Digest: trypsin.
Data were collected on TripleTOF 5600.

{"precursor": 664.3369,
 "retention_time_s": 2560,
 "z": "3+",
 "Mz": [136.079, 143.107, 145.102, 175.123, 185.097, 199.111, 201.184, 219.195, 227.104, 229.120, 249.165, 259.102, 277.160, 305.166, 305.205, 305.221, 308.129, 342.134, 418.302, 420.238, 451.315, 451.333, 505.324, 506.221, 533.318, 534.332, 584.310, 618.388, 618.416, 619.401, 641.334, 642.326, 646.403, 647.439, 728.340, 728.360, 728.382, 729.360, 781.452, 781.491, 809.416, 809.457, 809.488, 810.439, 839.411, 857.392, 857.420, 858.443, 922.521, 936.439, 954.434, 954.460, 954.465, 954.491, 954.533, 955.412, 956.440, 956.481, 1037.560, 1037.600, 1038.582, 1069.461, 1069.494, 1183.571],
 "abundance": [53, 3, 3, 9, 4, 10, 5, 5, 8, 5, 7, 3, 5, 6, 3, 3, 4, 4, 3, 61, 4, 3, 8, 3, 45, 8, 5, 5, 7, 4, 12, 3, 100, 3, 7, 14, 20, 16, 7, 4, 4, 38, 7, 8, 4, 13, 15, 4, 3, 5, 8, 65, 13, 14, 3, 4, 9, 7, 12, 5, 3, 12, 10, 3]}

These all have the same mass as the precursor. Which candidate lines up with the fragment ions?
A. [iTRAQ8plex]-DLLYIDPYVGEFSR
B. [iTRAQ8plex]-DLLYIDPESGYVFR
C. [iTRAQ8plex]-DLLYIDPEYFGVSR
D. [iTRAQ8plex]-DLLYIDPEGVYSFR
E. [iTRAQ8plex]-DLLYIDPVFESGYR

Answer: B, [iTRAQ8plex]-DLLYIDPESGYVFR.

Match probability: 0.99
Assigned peaks:
584.310: y4
641.334: y5
728.382: y6
857.420: y7
954.465: y8
1069.494: y9
420.238: b1
533.318: b2
646.403: b3
809.457: b4
1037.600: b6
305.166: y2-NH3
839.411: y7-H2O
936.439: y8-H2O
505.324: a2
618.416: a3
227.104: PE internal